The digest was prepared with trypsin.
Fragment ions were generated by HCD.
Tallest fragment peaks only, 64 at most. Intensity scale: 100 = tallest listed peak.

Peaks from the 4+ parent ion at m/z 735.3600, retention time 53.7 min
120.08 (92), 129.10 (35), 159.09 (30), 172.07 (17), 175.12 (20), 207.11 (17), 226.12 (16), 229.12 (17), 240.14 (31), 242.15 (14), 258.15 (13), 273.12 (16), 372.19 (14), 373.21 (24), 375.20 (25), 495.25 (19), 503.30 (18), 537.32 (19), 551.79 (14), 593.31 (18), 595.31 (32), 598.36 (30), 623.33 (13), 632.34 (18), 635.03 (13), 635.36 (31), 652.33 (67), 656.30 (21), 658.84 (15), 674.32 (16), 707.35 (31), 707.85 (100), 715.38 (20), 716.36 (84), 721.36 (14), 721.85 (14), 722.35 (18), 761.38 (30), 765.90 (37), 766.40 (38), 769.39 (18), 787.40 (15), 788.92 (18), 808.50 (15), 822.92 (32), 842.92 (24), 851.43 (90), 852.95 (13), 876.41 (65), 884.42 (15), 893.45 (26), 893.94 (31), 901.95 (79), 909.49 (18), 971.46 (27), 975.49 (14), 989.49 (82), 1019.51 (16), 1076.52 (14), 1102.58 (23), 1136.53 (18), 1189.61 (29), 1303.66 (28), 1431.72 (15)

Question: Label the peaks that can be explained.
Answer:
mz,ion
707.85,y12-NH3++
120.08,imm F
851.43,y15++
716.36,y12++
989.49,y8
901.95,y16++
652.33,y11++
876.41,y7
766.40,y13++ M+1
765.90,y13++
822.92,y14++
595.31,y10++
893.94,y16-NH3++ M+1
707.35,y12-H2O++
240.14,b2-H2O
761.38,y6
159.09,imm W
1189.61,y10
1303.66,y11
971.46,b8-H2O
893.45,y16-NH3++
375.20,y3
842.92,y15-NH3++
1102.58,y9
656.30,b5-H2O
175.12,y1
495.25,y8++
632.34,y5
769.39,b6-H2O
503.30,y4
1136.53,b9
172.07,int. GN
229.12,int. LD
273.12,int. TGN
674.32,b5
884.42,b7-H2O
1431.72,y12
787.40,b6
1076.52,y19++
372.19,y6-H2O++
551.79,y9++
975.49,y17++
258.15,b2

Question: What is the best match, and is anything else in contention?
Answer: EKTEWLDSFTGNVQNSLLDEEKAER
Est. probability: 99%

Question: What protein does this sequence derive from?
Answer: Centrosome-associated protein 350 (CEP350, Q5VT06), residues 1180 to 1204.

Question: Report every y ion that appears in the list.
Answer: y1, y3, y4, y5, y6, y7, y8, y9, y10, y11, y12, y13, y14, y15, y16, y17 and y19.